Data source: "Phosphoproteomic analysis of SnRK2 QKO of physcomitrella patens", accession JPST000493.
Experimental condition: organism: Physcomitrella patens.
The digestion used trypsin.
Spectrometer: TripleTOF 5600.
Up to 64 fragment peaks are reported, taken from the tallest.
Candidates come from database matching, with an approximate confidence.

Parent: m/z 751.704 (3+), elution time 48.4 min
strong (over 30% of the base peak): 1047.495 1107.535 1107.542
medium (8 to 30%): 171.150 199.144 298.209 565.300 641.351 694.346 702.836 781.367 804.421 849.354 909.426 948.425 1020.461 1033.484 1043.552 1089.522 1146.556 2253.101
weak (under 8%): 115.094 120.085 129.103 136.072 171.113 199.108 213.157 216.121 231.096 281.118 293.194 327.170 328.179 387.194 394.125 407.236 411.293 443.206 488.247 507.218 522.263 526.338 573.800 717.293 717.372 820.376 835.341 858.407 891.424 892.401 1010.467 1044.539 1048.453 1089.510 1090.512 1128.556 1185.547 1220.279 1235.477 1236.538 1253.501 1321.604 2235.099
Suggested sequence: VVVIDDYQDVPTQSESALM[Oxidation]K (very high, 99%)
Chemical formula: C97H157N23O36S | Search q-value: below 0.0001 | Stretches of unproven order: S16-A17, L18-K20
Assigned peaks: 1107.535 is y(10) | 1047.495 is b(9) | 1089.522 is y(10)-18 | 1146.556 is b(10) | 781.367 is y(7) | 2253.101 is precursor | 298.209 is b(3) | 641.351 is b(6) | 565.300 is y(5) | 804.421 is b(7) | 199.144 is b(2) | 694.346 is y(6) | 171.150 is a(2) | 909.426 is y(8) | 1010.467 is y(9) | 411.293 is b(4) | 892.401 is y(8)-17 | 1090.512 is y(10)-17 | 407.236 is y(3) | 394.125 is internal-DDY | 1321.604 is y(12) | 717.372 is y(7)-64 | 129.103 is y(1)-18 | 171.113 is internal-PT-28 | 213.157 is internal-VI | 891.424 is y(8)-18 | 199.108 is internal-PT | 1128.556 is b(10)-18